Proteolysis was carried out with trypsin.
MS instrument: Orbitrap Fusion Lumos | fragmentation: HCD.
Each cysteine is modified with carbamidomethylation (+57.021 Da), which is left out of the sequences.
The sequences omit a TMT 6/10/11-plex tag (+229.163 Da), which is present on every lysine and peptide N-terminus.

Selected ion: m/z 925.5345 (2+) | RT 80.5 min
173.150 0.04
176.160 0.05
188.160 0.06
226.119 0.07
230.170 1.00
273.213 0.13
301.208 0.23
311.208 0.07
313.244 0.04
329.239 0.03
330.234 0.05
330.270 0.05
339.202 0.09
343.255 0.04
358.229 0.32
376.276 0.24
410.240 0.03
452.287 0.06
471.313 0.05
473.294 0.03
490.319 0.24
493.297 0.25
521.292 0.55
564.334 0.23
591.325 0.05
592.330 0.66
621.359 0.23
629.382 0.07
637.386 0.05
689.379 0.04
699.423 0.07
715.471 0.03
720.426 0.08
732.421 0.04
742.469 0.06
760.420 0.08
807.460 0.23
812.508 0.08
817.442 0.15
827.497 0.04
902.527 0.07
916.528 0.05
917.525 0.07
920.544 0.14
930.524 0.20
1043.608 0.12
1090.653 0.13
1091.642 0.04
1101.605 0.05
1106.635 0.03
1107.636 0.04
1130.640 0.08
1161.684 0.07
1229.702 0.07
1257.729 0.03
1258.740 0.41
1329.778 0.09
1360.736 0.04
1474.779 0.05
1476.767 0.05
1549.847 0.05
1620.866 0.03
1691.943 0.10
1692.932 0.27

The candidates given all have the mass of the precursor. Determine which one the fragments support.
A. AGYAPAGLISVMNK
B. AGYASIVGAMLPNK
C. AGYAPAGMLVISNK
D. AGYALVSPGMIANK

The answer is A. b and y ion matches: 23 for A, 12 for B, 16 for C and 11 for D.

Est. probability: 0.99
Annotation: 376.276 [y1], 490.319 [y2], 621.359 [y3], 720.426 [y4], 807.460 [y5], 920.544 [y6], 1090.653 [y8], 1161.684 [y9], 1258.740 [y10], 1329.778 [y11], 1549.847 [y13], 301.208 [b1], 358.229 [b2], 521.292 [b3], 592.330 [b4], 689.379 [b5], 760.420 [b6], 817.442 [b7], 930.524 [b8], 1043.608 [b9], 1130.640 [b10], 1229.702 [b11], 1474.779 [b13], 473.294 [y2-17], 902.527 [y6-18], 273.213 [a1], 330.234 [a2], 493.297 [a3], 564.334 [a4], 732.421 [a6], 916.528 [p-18^2+], 226.119 [internal PAG], 339.202 [internal PAGL], 452.287 [internal PAGLI], 230.170 [cleaved tag], 1091.642 [y8 isotope]